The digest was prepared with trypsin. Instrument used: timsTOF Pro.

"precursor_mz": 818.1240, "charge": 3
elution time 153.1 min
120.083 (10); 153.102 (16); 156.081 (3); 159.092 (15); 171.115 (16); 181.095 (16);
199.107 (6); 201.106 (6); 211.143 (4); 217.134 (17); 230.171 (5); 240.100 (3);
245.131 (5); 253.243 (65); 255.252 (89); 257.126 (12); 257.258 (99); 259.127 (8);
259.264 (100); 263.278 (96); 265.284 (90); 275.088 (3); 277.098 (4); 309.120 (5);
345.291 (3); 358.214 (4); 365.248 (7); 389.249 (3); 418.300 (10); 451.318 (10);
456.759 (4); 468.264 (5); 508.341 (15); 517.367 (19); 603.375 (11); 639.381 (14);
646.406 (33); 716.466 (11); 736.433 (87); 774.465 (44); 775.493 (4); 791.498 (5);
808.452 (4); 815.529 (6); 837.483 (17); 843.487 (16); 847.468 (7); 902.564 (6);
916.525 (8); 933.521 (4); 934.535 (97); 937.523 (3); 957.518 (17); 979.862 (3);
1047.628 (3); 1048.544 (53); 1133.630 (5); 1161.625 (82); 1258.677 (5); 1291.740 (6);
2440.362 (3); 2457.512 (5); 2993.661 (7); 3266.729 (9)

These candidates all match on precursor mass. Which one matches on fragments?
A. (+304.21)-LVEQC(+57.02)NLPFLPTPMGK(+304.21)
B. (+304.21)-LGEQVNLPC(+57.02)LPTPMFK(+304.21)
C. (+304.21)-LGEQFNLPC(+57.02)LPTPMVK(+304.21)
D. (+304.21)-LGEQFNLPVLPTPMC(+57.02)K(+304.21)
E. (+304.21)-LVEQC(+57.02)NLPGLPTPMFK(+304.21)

Answer A: (+304.21)-LVEQC(+57.02)NLPFLPTPMGK(+304.21). Matched b and y ions per candidate: 15 for A, 2 for B, 2 for C, 2 for D and 9 for E.

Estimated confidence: high
Peak assignments:
451.318 → y1
508.341 → y2
639.381 → y3
736.433 → y4
837.483 → y5
934.535 → y6
1047.628 → y7
1291.740 → y9
418.300 → b1
517.367 → b2
646.406 → b3
774.465 → b4
1048.544 → b6
1161.625 → b7
1258.677 → b8
916.525 → y6-H2O
1133.630 → a7
358.214 → int(LPF)
120.083 → F immonium